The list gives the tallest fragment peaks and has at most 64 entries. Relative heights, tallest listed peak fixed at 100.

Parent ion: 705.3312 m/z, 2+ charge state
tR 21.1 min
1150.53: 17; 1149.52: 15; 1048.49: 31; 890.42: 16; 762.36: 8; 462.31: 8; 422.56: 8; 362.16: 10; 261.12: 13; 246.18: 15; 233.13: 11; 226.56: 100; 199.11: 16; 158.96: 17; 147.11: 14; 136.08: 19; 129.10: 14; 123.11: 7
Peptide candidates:
1. YPTSAGANAESDVK (90%)
Modified residues: none
Elemental formula: C59H92N16O24
Share of listed intensity explained: 44%
Backbone bonds with an ion: 5 of 13
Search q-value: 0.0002
Measured neutral mass: 1408.648 Da
Stretches of unproven order: Y1-P2, S4-A5, G6-D12
What each peak is:
ion	m/z
y1-H2O	129.10
immonium Y	136.08
y1	147.11
int. PT	199.11
a2	233.13
y2	246.18
b2	261.12
y9	890.42
y11	1048.49

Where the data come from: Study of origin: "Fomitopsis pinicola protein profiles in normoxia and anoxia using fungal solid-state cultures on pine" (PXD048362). The sample under study is from Fomitopsis pinicola. The protease used was trypsin. Instrument of acquisition: Orbitrap Exploris 480.